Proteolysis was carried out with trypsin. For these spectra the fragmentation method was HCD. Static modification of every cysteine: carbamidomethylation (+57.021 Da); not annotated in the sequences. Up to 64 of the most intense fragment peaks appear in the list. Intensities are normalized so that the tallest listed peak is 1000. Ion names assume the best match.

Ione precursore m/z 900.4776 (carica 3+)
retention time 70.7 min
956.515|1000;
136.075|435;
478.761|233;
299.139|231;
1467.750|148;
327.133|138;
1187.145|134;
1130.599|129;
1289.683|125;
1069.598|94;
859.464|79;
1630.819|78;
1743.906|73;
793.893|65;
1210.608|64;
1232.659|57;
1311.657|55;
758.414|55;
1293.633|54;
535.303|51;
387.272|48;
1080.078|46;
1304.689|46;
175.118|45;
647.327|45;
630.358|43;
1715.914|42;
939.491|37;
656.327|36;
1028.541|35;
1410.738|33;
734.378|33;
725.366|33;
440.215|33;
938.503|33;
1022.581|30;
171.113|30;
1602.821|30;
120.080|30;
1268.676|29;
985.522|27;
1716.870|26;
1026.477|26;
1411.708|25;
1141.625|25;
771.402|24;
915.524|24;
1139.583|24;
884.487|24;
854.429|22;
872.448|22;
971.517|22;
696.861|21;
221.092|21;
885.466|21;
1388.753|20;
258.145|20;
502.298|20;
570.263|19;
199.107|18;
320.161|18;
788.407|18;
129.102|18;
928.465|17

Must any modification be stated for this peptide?
No, none to report.

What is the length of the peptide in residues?
It has 23 residues.

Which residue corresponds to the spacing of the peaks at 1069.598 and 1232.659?
The residue matching the gap of 163.061 is tyrosine (Y), residue mass 163.063.

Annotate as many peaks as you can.
136.075 is imm. Y, 171.113 is int(PT-CO), 175.118 is y1, 199.107 is int(PT), 221.092 is int(GY), 258.145 is int(TVG), 299.139 is a2, 320.161 is int(VGY), 327.133 is b2, 387.272 is y3, 440.215 is b3, 478.761 is y8^2, 502.298 is y4, 535.303 is y9^2, 630.358 is y5, 647.327 is b11-H2O^2, 656.327 is b11^2, 696.861 is b12-H2O^2, 725.366 is b13-H2O^2, 734.378 is b13^2, 758.414 is y6, 859.464 is y7, 872.448 is b15^2, 915.524 is y16^2, 938.503 is y8-H2O, 939.491 is y8-NH3, 956.515 is y8, 1026.477 is b8, 1069.598 is y9, 1080.078 is y19^2, 1130.599 is y20^2, 1139.583 is b9, 1187.145 is y21^2, 1210.608 is b10, 1232.659 is y10, 1268.676 is y22^2, 1289.683 is y11, 1293.633 is b11-H2O, 1311.657 is b11, 1388.753 is y12, 1410.738 is b12, 1467.750 is b13, 1602.821 is a14, 1630.819 is b14, 1743.906 is b15

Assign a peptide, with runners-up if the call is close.
YYLTDVDRIATVGYLPTQQDVLR (fairly confident)

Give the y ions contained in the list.
y1, y3, y4, y5, y6, y7, y8, y9, y10, y11, y12, y16, y19, y20, y21 and y22.

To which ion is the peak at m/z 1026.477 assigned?
At m/z 1026.477 the ion is b8, which denotes the first 8 residues (YYLTDVDR), charge 1+.